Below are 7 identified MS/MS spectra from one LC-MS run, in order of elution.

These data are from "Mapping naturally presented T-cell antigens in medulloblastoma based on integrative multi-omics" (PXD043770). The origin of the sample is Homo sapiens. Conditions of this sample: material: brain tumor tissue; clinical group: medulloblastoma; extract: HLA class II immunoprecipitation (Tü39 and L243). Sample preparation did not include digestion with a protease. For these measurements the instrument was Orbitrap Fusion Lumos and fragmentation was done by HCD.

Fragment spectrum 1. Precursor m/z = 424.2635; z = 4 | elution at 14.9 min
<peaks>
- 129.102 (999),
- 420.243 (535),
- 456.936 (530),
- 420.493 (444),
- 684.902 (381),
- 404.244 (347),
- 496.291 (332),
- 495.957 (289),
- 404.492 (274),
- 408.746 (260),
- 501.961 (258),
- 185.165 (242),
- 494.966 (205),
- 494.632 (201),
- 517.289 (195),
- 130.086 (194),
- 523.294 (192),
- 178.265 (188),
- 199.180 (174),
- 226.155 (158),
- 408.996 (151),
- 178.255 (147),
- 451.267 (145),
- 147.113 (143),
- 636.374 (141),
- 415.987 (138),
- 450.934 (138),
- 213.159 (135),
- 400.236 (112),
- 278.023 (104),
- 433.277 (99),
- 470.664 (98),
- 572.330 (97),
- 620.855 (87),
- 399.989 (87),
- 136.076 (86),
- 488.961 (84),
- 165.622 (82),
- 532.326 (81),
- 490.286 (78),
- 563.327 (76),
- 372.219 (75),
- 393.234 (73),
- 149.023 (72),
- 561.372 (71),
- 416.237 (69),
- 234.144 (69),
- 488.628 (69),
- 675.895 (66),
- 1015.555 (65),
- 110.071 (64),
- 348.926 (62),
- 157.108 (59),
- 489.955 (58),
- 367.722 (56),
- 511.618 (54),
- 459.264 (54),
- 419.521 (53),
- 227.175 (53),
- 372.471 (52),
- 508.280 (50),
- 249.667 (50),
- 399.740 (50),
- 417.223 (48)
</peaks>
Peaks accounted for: y1 +K 147.113; y2 +S 234.144; y4 +AK 433.277; y5 +K 561.372; y7++ +SH 393.234; y9 +TE 1015.555; y9++ 508.280; y10++ +K 572.330; y11++ +K 636.374; y12++ +P 684.902; y12+++ 456.936; y13+++ +L 494.632; y14+++ +L 532.326; b2 +VL 213.159; y1-H2O 129.102; y1-NH3 130.086; y10-H2O++ 563.327; y12-H2O++ 675.895; a2 185.165; imm. H 110.071; y13+++ M+1 494.966
Candidate sequences:
1. VLLPKKTESHKAKSK (99%)

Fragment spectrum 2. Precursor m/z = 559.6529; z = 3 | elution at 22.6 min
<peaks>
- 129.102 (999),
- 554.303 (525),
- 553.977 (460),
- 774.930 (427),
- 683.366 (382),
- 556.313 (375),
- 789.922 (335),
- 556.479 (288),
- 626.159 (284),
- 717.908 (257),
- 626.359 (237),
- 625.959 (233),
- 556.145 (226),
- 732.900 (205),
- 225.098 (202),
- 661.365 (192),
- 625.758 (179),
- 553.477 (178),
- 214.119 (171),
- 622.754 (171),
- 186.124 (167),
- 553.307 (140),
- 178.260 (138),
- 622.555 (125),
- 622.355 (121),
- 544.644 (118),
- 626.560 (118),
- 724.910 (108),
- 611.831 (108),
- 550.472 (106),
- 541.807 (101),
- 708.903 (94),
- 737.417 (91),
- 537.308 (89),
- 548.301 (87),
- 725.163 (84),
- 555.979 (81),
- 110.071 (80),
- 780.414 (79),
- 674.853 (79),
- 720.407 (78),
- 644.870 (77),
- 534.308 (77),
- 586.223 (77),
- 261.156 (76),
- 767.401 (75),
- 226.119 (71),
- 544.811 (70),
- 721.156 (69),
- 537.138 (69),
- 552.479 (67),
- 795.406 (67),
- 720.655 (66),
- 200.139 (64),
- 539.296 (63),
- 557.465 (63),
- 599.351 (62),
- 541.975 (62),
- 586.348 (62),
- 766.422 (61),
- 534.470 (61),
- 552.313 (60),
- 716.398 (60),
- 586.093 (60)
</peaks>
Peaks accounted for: y3 +GKG 261.156; y8 767.401; y12++ 611.831; y13++ +V 661.365; y14++ +I 717.908; y15++ +N 774.930; b12++ 644.870; b13++ +Q 708.903; b14++ +G 737.417; y2-H2O 186.124; y15-NH3++ 766.422; b2-NH3 226.119; p-NH3+++ 553.977
Candidate sequences:
1. KNIVTPRTPPPSQGKG (99%)

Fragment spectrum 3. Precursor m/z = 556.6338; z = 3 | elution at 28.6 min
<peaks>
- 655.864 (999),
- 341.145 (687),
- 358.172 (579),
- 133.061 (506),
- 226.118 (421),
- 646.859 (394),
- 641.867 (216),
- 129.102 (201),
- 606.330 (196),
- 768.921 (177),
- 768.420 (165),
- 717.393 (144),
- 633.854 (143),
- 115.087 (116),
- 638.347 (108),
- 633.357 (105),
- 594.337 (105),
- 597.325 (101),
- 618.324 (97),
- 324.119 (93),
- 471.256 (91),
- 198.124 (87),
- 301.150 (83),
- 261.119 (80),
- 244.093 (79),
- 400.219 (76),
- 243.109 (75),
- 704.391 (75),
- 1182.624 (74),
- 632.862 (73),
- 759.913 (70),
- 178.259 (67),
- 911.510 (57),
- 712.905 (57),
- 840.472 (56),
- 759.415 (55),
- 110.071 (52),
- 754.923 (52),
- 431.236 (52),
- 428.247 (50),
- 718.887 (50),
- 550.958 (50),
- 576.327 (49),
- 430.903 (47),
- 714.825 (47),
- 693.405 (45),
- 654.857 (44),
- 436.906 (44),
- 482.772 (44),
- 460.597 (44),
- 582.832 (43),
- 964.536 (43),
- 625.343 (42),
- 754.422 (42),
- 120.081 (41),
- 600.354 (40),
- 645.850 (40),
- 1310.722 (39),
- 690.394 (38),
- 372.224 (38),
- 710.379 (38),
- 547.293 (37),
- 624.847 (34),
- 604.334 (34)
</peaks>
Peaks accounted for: y1 +N 133.061; y2 +Q 261.119; y3 +P 358.172; b3 +KGD 301.150; b4 +V 400.219; b5 +A 471.256; b6 +F 618.324; b7 +V 717.393; b11++ 606.330; b12 +V 1310.722; b12++ 655.864; b13++ +P 704.391; b14++ +Q 768.420; y2-H2O 243.109; y2-NH3 244.093; y3-NH3 341.145; b9-H2O 964.536; b9-H2O++ 482.772; b10-NH3++ 547.293; b11-H2O++ 597.325; b12-H2O++ 646.859; b14-H2O++ 759.415; b14-NH3++ 759.913; a4 372.224; p-NH3+++ 550.958; internal-PQ-CO 198.124; internal-PQ 226.118; imm. H 110.071; imm. F 120.081; b14++ M+1 768.921
Candidate sequences:
1. KGDVAFVKHQTVPQN (99%)

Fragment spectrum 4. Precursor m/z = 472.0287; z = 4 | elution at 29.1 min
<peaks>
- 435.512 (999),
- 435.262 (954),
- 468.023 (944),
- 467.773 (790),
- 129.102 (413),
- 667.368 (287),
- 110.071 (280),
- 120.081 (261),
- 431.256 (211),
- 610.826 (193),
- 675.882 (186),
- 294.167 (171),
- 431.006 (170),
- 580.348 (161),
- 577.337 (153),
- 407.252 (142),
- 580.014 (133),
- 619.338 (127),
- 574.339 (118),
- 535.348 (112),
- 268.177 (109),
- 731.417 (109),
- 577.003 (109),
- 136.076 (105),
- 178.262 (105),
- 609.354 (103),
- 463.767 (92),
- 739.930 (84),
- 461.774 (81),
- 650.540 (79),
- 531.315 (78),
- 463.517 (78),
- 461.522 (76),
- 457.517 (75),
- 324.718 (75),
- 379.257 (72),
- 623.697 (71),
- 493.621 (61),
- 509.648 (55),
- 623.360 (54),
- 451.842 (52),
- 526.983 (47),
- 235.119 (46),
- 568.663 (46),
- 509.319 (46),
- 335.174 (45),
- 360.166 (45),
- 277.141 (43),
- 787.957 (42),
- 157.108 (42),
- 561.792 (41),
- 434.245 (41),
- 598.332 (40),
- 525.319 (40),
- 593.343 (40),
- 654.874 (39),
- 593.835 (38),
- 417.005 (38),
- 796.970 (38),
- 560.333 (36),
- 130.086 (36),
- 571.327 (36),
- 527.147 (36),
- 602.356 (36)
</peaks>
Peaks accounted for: y3 +HGF 360.166; y9++ 619.338; y10++ +I 675.882; y11++ +K 739.930; y11+++ 493.621; y12+++ +L 531.315; y13+++ +H 577.003; b2 +RH 294.167; b3 +L 407.252; b4 +K 535.348; b4++ 268.177; b5++ +I 324.718; b11+++ 509.319; y9-NH3++ 610.826; y10-NH3++ 667.368; y11-NH3++ 731.417; y12-NH3++ 787.957; b2-NH3 277.141; b8-NH3++ 525.319; a3 379.257; p-NH3++++ 467.773; imm. H 110.071; imm. F 120.081; imm. Y 136.076; p-NH3++++ M+1 468.023; y13+++ M+1 577.337
Candidate sequences:
1. RHLKIVYRRFRHGF (90%)

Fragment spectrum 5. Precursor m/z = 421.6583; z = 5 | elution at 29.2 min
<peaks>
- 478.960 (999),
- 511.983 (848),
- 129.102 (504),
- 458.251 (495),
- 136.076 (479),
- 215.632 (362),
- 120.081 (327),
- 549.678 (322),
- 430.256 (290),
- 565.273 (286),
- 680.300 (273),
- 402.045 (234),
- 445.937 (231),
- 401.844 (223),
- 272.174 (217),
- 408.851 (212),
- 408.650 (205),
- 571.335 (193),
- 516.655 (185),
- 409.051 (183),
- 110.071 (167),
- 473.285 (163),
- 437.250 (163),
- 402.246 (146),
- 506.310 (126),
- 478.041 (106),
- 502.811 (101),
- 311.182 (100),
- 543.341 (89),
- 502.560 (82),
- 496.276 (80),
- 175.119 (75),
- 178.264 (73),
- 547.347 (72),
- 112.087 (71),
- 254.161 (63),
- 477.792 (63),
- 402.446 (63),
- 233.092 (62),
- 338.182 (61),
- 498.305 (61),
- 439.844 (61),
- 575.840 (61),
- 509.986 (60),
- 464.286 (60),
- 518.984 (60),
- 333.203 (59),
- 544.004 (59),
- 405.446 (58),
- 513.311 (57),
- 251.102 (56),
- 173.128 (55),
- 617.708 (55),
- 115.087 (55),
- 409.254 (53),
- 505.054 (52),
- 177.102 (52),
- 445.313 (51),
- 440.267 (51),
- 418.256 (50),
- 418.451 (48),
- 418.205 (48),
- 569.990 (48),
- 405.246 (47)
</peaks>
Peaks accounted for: y3 +YRV 437.250; y10++ 575.840; y12+++ +KR 478.960; y13+++ +V 511.983; y14+++ +L 549.678; y16+++ +GF 617.708; y17^5 +R 402.246; b2 +PR 254.161; b3 +G 311.182; b4 +F 458.251; b5 +L 571.335; b14+++ 518.984; a4 430.256; a5 543.341; p-NH3^5 418.256; imm. R-NH3 112.087; imm. F 120.081; imm. Y 136.076; y17^5 M+1 402.446
Candidate sequences:
1. PRGFLVKRTKRTGGLYRV (90%)

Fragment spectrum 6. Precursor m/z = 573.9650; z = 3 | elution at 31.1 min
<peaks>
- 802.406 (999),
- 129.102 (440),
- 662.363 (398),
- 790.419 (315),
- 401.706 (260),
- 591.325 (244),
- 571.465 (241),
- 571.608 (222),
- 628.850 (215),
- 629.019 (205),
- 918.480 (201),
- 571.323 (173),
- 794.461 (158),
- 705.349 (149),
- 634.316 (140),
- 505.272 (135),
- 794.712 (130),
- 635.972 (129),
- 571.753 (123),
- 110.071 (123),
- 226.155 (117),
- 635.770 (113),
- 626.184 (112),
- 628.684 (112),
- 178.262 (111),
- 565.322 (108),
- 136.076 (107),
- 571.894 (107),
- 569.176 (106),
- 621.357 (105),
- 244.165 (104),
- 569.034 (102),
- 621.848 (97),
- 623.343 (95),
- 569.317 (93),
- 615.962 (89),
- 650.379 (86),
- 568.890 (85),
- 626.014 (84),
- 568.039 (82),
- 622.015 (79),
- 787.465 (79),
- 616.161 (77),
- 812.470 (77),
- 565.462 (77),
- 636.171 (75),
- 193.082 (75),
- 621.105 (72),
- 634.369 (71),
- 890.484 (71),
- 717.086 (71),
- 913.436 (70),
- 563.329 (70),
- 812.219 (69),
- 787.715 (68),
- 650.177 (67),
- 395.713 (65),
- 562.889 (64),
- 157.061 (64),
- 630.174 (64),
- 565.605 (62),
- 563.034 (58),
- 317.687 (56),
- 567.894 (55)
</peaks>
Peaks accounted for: y5 505.272; y6 +E 634.316; y7 +A 705.349; y8 +P 802.406; y8++ 401.706; b5 591.325; b6 +A 662.363; b7 +Q 790.419; b7++ 395.713; b8 +Q 918.480; y9-NH3 913.436; a5 563.329; a6 634.369; a8 890.484; imm. Y 136.076
Candidate sequences:
1. IRASYAQQPAESRVSG (90%)

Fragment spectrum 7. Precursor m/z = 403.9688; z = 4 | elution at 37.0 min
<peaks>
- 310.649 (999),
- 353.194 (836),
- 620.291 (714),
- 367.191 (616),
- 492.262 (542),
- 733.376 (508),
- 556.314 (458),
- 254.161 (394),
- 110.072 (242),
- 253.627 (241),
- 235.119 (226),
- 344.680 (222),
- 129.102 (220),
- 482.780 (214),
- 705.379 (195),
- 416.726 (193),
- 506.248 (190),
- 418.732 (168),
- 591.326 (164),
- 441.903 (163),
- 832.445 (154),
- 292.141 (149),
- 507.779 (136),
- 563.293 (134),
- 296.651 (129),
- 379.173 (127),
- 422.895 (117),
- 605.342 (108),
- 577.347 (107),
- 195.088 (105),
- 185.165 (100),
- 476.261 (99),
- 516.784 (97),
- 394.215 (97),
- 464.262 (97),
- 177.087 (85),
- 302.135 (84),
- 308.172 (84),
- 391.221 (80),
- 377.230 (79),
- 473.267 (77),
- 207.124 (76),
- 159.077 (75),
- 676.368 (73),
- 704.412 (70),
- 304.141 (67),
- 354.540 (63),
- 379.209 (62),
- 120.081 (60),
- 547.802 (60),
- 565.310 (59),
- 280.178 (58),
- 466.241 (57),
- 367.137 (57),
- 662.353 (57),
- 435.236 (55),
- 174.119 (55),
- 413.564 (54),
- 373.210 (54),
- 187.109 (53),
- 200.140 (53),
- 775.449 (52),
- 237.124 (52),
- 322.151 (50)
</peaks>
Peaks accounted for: y2 +AS 177.087; b2 +RP 254.161; b3 +H 391.221; b4 +D 506.248; b4++ 253.627; b5 +N 620.291; b5++ 310.649; b6 +I 733.376; b6++ 367.191; b7 +V 832.445; b7++ 416.726; b8++ +I 473.267; b9++ +S 516.784; b10++ +P 565.310; b11+++ +H 422.895; b12++ +G 662.353; b12+++ 441.903; y2-H2O 159.077; y5-H2O 466.241; y6-H2O 563.293; b3-H2O 373.210; b3-H2O++ 187.109; b5-NH3++ 302.135; b8-H2O++ 464.262; b9-H2O++ 507.779; a6 705.379; internal-HG 195.088; internal-PH-CO 207.124; internal-PH 235.119; internal-PHG 292.141; internal-SPH-H2O 304.141; internal-HGI 308.172; internal-SPH 322.151; internal-HDN 367.137; internal-SPHG 379.173; internal-HGIA 379.209; internal-ISPH 435.236; internal-PHGIA 476.261; imm. H 110.072
Candidate sequences:
1. RPHDNIVISPHGIAS (99%)